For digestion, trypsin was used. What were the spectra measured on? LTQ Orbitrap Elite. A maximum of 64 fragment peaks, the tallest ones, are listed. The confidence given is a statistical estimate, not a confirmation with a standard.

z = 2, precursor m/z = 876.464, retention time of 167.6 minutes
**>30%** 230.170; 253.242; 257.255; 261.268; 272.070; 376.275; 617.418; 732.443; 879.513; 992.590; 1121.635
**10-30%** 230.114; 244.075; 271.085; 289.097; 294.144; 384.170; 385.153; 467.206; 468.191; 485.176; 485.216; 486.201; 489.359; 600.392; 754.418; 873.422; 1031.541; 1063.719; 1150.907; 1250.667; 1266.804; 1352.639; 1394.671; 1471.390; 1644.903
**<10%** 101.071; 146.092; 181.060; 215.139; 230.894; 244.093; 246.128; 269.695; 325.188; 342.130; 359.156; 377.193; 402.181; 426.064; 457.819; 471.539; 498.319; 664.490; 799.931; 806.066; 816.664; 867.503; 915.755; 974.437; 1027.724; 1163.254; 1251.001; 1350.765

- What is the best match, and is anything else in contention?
  QC[Carbamidomethyl]LTQELFDQLK[TMT6plex]
Confidence: very high, 99%
Runners-up: -

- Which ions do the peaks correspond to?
  a(1) 101.071; LT internal 215.139; TQ internal 230.114; tag ion 230.170; DQ internal 244.093; b(2)-H2O 271.085; b(2)-NH3 272.070; b(2) 289.097; TQE internal 359.156; y(1) 376.275; b(3)-H2O 384.170; b(3)-NH3 385.153; b(3) 402.181; b(4)-H2O 485.216; b(4)-NH3 486.201; y(2) 489.359; y(3)-NH3 600.392; y(3) 617.418; y(4) 732.443; b(7) 873.422; y(5) 879.513; y(6) 992.590; y(7) 1121.635; y(9) 1350.765